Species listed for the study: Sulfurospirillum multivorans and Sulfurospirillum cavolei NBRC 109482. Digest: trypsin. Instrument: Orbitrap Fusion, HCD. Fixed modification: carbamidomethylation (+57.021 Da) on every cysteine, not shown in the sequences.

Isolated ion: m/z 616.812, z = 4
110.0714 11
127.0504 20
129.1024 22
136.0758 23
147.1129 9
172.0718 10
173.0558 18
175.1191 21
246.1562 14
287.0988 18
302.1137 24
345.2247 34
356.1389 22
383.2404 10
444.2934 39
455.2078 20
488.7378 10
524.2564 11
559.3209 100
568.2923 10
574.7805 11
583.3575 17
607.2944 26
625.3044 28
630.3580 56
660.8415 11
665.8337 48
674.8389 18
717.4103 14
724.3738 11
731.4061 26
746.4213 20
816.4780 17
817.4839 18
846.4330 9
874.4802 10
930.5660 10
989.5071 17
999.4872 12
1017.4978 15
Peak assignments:
immonium H: 110.0714
int GGG: 172.0718
int GD: 173.0558
y1: 175.1191
y2: 246.1562
int GGGD: 287.0988
y3: 345.2247
b3: 356.1389
y4: 444.2934
b4: 455.2078
b9(2+): 488.7378
b10(2+): 524.2564
y5: 559.3209
b5: 568.2923
b11(2+): 574.7805
b12(2+): 625.3044
y6: 630.3580
b13-H2O(2+): 665.8337
b13(2+): 674.8389
b14(2+): 724.3738
y7: 731.4061
y8: 846.4330
y11-H2O: 999.4872
y11: 1017.4978
Candidate peptides:
  MSHVIAEAHATTVVGGGDTADVVAR | confident, 99%
Elemental formula: C103H170N32O36S
Monoisotopic mass: 2463.2176 Da
Intensity explained: 68%
Organism: Sulfurospirillum multivorans
Observed mass: 2463.219 Da
Stretches of unproven order: M1-H3, A6-H9